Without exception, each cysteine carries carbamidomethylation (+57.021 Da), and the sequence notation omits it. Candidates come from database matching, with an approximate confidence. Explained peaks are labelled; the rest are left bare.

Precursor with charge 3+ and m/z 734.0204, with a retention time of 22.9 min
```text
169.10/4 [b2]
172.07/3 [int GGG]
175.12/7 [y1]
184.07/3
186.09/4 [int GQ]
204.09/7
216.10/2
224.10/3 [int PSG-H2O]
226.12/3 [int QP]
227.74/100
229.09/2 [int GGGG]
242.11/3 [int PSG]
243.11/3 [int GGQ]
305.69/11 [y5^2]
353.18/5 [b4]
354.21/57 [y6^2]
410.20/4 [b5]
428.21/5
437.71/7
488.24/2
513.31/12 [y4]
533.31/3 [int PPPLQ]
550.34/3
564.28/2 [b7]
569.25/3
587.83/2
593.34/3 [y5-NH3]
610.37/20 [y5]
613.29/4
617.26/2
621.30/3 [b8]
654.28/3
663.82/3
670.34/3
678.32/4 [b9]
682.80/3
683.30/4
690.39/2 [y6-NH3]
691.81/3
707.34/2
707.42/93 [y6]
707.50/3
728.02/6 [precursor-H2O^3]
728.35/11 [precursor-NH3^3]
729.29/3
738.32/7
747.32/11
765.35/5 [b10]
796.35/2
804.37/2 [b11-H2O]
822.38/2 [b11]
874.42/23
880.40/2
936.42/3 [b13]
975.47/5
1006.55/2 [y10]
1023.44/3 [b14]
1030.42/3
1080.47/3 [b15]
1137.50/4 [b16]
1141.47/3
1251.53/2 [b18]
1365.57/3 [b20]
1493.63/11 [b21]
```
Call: PAPSGPGGGSGGGSGGGGGGQPPPLQR (90%)
Modifications: none | Molecular formula: C90H142N32O33 | Theoretical neutral mass: 2199.0417 Da | Matched intensity: 58% | Neutral mass: 2199.039 Da

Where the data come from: Digestion protease: trypsin. Precursor fragmentation: HCD.